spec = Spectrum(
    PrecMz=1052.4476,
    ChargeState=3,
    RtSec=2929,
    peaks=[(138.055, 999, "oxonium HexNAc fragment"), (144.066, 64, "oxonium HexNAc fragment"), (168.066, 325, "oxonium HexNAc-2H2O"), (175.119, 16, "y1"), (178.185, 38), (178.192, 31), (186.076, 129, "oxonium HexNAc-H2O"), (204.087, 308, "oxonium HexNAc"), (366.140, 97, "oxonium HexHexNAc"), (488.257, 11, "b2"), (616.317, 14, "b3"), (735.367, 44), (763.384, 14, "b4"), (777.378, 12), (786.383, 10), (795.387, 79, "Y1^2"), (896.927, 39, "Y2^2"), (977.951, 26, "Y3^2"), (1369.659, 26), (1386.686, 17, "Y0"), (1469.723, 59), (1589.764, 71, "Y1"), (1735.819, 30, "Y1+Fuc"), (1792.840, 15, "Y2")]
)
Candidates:
#1 (+229.16)-EEQFN(+1768.64)STFR - highly likely
Modified residues: a TMT 6/10/11-plex tag on the N-terminus and an N-glycan of composition HexNAc4Hex5Fuc1 on N5; Molecular formula: C126[13C]4H204N19[15N]O69; Precursor error: +1.1 ppm; Intensity explained: 91%; Cleavages seen: 4 of 8; Observed mass: 3154.321 Da; Residues the ladder does not order: E1-E2, N5-F8

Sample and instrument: Sample from Homo sapiens. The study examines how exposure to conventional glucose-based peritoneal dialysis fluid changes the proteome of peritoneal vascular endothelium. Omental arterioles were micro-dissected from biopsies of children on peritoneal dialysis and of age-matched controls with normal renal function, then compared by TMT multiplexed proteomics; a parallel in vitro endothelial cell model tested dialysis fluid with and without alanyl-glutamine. Micro-dissected arteriolar rings lysed in urea/thiourea/CHAPS buffer, FASP tryptic digestion, TMT 10-plex labelling, pooled, high-pH reverse-phase offline fractionation, low-pH nano-LC-MS/MS with data-dependent top-15 HCD on Orbitrap. The digestion used trypsin. MS2 spectra: HCD, acquired on Q Exactive.